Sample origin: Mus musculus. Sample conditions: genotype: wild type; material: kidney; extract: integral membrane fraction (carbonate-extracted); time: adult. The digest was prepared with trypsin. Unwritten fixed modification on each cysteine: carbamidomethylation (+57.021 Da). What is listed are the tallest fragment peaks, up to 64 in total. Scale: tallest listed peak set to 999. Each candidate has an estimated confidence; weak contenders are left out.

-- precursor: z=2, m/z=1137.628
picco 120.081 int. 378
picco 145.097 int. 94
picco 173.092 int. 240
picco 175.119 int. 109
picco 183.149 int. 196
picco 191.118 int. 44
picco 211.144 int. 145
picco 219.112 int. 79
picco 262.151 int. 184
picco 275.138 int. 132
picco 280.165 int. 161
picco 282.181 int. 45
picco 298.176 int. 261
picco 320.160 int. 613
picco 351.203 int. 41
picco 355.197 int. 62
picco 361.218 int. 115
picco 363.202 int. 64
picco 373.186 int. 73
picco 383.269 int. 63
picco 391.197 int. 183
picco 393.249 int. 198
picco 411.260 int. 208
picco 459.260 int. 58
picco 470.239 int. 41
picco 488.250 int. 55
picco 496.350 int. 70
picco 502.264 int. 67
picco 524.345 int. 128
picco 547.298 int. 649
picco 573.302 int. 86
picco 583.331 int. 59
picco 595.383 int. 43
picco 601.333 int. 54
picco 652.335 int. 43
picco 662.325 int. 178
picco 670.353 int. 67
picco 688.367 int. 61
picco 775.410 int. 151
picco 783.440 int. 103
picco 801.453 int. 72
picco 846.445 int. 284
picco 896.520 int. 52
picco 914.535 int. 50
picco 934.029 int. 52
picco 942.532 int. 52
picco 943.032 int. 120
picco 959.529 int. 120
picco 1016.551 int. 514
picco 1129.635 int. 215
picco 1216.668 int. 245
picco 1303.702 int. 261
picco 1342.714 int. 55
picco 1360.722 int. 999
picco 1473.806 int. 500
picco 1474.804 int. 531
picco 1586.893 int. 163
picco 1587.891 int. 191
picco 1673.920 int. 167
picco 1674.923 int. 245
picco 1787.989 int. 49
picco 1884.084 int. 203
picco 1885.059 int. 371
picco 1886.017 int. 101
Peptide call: TAFAPLSLLGSSLGLALDWVSR, near certain, 99%
Formula: C105H168N26O30; Theoretical neutral mass: 2273.2420 Da; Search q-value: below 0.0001; From protein: Low-density lipoprotein receptor-related protein 2 (Lrp2, A2ARV4); Location: 1813-1834; Species: Mus musculus; Observed mass: 2273.241 Da; Order not fixed by the main ion series: T1-A2
Assignments: y1+ at 175.119, y2+ at 262.151, y3+ at 361.218, y4+ at 547.298, y5+ at 662.325, y6+ at 775.410, y7+ at 846.445, y8+ at 959.529, y9+ at 1016.551, y10+ at 1129.635, y11+ at 1216.668, y12+ at 1303.702, y13+ at 1360.722, y14+ at 1473.806, y15+ at 1586.893, y16+ at 1673.920, y18++ at 942.532, b2+ at 173.092, b3+ at 320.160, b4+ at 391.197, b5+ at 488.250, b6+ at 601.333, b7+ at 688.367, b8+ at 801.453, b9+ at 914.535, y13-H2O+ at 1342.714, b4-H2O+ at 373.186, b5-H2O+ at 470.239, b7-H2O+ at 670.353, b8-H2O+ at 783.440, b9-H2O+ at 896.520, a2+ at 145.097, a4+ at 363.202, int(PL-CO) at 183.149, int(AF-CO) at 191.118, int(PL) at 211.144, int(AF) at 219.112, int(PLS-H2O) at 280.165, int(APL) at 282.181, int(PLS) at 298.176, int(PLSL) at 411.260, int(PLSLL) at 524.345, imm. F at 120.081, y14+ isotope at 1474.804, y15+ isotope at 1587.891, y16+ isotope at 1674.923